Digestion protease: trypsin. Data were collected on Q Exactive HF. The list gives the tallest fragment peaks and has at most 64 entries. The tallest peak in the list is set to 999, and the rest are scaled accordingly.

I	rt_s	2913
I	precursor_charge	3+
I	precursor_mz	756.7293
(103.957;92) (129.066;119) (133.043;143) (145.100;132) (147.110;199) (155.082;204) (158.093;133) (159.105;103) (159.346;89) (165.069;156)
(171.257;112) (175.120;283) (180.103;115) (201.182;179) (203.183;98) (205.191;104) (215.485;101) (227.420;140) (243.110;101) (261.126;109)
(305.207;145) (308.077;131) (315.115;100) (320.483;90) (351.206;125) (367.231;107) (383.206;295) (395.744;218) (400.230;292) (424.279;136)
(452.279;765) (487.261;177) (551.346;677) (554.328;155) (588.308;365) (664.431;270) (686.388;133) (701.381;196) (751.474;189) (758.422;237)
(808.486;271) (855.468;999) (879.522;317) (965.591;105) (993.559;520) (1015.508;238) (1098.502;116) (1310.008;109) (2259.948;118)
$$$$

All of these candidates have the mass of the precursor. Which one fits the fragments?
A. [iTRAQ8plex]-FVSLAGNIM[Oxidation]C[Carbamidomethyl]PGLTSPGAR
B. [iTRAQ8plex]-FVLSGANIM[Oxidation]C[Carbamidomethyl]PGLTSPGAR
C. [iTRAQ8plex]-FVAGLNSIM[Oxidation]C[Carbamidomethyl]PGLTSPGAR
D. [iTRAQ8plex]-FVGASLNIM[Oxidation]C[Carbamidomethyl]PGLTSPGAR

B
The number of matched b and y ions is 14 for A, 16 for B, 12 for C and 13 for D.

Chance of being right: 0.99
Peak assignments: 175.120 y1, 400.230 y4, 487.261 y5, 588.308 y6, 701.381 y7, 351.206 y7²⁺, 758.422 y8, 855.468 y9, 1015.508 y10, 452.279 b1, 551.346 b2, 664.431 b3, 751.474 b4, 808.486 b5, 879.522 b6, 993.559 b7, 158.093 y1-NH3, 383.206 y4-NH3, 424.279 a1, 129.066 internal-GA, 155.082 internal-PG, 243.110 internal-GAN, 261.126 internal-IM[Oxidation], 133.043 C(cam) immonium